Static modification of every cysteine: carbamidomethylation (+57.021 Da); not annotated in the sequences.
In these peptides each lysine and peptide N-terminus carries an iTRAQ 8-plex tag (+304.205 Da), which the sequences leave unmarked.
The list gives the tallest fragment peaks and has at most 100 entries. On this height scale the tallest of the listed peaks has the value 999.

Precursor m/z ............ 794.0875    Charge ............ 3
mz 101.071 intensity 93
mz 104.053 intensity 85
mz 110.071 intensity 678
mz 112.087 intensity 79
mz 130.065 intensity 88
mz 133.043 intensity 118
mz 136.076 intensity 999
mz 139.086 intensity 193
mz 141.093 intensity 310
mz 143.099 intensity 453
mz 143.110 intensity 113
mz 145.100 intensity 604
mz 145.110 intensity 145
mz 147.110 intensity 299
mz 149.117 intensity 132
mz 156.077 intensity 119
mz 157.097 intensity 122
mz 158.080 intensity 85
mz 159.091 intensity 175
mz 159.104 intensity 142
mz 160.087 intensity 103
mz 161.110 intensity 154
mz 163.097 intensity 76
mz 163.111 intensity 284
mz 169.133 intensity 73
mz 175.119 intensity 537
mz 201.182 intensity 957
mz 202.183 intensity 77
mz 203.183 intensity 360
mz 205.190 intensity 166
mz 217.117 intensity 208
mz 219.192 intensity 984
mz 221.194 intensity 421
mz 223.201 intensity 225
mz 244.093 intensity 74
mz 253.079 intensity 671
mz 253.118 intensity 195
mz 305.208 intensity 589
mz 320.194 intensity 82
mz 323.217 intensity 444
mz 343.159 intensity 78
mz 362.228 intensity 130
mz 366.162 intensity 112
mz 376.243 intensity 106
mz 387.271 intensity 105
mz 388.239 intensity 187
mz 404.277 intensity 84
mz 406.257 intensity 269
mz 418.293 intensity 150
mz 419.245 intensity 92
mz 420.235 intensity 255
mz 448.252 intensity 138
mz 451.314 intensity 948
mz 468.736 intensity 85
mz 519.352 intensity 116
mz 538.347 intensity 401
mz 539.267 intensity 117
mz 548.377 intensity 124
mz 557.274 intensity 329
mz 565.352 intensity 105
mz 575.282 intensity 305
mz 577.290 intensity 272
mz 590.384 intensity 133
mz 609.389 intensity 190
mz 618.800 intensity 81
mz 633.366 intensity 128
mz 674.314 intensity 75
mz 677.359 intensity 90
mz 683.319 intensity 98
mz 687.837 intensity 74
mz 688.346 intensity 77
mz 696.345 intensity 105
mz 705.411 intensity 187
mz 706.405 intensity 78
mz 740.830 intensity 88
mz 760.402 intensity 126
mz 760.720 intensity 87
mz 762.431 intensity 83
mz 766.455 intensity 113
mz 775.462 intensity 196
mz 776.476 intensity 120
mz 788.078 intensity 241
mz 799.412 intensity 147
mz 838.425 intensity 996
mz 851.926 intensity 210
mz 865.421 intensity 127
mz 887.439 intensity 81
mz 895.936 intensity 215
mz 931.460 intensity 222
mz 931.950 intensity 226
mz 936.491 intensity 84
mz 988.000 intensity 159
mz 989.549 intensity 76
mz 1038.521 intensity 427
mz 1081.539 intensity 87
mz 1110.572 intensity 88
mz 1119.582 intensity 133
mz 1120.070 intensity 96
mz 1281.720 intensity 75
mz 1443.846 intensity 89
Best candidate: TIAN[Deamidated]GLNPGLFREDEVSSR (99%)
Modifications: deamidation on N4
Intensity explained: 18%
Species: Penaeus vannamei
Precursor neutral mass: 2379.241 Da
Ions assigned:
112.09  imm(R-NH3)
175.12  y1
406.26  b1
448.25  y4
519.35  b2
577.29  y5
590.38  b3
674.31  y6-H2O
687.84  y12-NH3++
696.35  y12++
705.41  b4
762.43  b5
788.08  prec-H2O+++
838.43  y15++
887.44  y16-NH3++
895.94  y16++
931.46  y17++
988.00  y18++
989.55  b7

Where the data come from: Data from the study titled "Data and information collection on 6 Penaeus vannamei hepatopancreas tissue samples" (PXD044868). Sampled organism(s): Penaeus vannamei. Sample conditions: material: hepatopancreas; treatment: white spot syndrome virus infection; time: 12 h post infection. Proteins were subjected to digestion with trypsin. Measurements were performed with Q Exactive HF as the instrument.